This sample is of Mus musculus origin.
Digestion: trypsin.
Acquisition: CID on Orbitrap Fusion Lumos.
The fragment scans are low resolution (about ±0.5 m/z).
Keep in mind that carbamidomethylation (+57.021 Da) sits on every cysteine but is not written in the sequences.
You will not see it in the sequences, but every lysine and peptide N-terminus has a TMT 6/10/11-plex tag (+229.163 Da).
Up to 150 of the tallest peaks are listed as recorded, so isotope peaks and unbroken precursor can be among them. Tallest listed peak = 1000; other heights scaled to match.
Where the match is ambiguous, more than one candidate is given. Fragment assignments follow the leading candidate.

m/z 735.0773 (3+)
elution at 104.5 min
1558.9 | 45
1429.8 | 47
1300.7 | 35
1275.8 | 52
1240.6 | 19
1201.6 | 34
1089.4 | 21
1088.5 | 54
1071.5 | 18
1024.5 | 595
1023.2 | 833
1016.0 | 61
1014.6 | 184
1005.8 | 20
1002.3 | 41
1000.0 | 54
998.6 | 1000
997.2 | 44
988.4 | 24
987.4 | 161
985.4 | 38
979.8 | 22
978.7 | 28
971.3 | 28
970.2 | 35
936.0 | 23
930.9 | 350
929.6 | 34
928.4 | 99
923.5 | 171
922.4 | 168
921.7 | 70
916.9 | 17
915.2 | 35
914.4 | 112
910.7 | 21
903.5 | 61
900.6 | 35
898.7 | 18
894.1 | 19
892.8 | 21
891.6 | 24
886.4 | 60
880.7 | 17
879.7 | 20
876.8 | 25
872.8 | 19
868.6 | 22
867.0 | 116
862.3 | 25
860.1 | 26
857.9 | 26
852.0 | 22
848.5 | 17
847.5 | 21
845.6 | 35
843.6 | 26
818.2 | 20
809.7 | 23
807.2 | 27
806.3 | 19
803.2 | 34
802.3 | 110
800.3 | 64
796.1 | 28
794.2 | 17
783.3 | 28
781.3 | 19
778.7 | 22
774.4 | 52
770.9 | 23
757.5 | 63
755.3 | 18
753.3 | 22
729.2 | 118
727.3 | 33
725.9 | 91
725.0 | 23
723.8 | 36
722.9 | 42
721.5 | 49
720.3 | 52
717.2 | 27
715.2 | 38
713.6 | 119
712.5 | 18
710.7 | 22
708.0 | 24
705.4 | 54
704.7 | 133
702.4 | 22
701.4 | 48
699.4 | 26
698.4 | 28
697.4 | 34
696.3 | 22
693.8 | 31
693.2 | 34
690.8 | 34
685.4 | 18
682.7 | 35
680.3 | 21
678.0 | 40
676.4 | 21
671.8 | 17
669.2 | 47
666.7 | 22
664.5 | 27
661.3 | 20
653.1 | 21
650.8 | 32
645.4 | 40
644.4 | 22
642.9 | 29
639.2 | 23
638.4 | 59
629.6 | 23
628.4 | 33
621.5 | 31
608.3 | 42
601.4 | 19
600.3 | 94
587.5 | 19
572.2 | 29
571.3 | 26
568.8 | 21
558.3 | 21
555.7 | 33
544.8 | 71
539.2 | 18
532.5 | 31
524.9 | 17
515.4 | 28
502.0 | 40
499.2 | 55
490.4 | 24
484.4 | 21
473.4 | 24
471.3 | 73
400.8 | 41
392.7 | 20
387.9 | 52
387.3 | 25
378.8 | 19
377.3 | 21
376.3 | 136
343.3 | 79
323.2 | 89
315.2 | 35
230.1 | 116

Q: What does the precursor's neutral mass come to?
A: First m/z − 1.00728, then × 3: 2202.210 Da.

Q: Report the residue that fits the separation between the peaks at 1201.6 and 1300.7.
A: Spacing 99.1 -> valine (V), residue mass 99.1.

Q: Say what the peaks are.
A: y1+ +K (376.3), y3+ +LR (645.4), y3++ (323.2), y4+ +E (774.4), y5+ +E (903.5), y8+ +CLV (1275.8), y11++ +EAQ (802.3), y12++ +E (867.0), y13++ +Q (930.9), b1+ +I (343.3), b2+ +Q (471.3), b3+ +E (600.3), b6+ +EAQ (928.4), b7+ +C (1088.5), b8+ +L (1201.6), b9+ +V (1300.7), b10+ +E (1429.8), b11+ +E (1558.9), b13++ +LR (914.4), y13-H2O++ or y13-NH3++ (922.4), y1+ 13C (377.3), b3+ 13C (601.4), b7+ 13C (1089.4)

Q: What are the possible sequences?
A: IQEEAQCLVEELRK - almost certain

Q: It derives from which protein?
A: Cytochrome P450 2B10 (Cyp2b10, P12791), residues 146 to 159.